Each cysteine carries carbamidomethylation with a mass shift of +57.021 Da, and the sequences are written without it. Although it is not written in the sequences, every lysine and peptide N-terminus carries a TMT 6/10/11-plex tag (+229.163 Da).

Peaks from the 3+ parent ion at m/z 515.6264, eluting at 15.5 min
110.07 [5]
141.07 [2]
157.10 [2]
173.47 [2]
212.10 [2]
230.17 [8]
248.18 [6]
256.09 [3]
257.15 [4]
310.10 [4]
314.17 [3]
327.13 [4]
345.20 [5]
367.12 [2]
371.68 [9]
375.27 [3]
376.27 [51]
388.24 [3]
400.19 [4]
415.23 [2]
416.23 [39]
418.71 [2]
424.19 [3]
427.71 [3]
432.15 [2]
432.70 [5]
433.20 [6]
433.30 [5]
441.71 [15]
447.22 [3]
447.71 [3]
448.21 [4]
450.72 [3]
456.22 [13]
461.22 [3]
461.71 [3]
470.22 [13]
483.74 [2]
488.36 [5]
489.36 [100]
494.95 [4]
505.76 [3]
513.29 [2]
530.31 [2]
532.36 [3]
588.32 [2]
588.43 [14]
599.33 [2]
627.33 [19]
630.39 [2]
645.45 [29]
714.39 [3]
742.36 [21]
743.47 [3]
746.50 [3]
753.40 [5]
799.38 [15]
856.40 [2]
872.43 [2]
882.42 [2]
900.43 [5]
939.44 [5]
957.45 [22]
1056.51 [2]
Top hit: DAPNDGTGVLK [0.99]
Chemical formula: C61[13C]8H115N15[15N]2O22
Calculated mass: 1543.8612 Da
Error: -2.5 ppm
Cleavages seen: 10 of 10
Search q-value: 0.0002
Taxon: Chaetomium thermophilum
Residues whose order the peaks leave open: none
Peak identities:
ion	m/z
y2	489.36
y1	376.27
b2	416.23
y4	645.45
b8	957.45
b5	742.36
b4	627.33
b6	799.38
y3	588.43
tag ion	230.17
b1	345.20
b7	900.43
b8-H2O	939.44
int(PND)	327.13
a2	388.24
y5	746.50
b3	513.29
b9	1056.51
a7	872.43
a4	599.33
int(PN)	212.10
int(GV)	157.10
b7-H2O	882.42

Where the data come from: The sample comes from Thermochaetoides thermophila. The proteins were cleaved with trypsin. Instrument: Q Exactive Plus (fragmentation by HCD).